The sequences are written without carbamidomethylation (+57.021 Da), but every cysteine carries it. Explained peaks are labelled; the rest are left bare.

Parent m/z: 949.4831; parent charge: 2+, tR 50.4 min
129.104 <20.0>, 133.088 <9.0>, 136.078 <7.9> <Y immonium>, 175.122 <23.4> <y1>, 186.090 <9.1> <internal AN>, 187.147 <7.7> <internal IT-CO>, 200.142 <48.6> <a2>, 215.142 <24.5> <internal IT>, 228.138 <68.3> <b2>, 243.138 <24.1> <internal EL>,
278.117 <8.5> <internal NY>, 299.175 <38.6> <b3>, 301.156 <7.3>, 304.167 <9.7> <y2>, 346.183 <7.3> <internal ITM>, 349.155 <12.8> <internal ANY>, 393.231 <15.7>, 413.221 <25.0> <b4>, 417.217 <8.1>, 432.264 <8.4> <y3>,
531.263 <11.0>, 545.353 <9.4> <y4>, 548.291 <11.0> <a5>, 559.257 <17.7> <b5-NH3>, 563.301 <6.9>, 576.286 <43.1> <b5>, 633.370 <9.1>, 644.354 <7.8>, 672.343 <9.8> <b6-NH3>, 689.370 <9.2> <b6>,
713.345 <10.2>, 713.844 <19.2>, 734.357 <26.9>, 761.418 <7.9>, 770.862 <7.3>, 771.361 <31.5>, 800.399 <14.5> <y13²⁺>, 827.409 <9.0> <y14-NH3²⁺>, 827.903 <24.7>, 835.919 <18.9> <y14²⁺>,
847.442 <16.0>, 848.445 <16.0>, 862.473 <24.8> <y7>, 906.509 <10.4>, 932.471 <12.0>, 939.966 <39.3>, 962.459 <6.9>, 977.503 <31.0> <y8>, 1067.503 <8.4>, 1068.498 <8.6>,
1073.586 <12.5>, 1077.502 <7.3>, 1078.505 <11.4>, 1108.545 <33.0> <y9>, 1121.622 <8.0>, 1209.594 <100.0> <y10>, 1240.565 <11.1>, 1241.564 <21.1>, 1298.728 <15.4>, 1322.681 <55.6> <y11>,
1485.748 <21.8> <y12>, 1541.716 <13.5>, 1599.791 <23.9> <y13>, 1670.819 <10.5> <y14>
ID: NLANYITMDTSELKER
How sure: 0.99
Error: +14.0 ppm; Intensity explained: 64%; Cleavages seen: 12 of 15; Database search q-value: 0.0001; Measured neutral mass: 1896.952 Da; Residues whose order the peaks leave open: N1-L2, T10-E12

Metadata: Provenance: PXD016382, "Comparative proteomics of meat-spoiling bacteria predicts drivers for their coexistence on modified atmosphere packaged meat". Sample details: material: bacterial cells; medium: meat simulation medium; time: exponential growth phase. The digest was prepared with trypsin. Data were collected with HCD fragmentation on Q Exactive HF-X.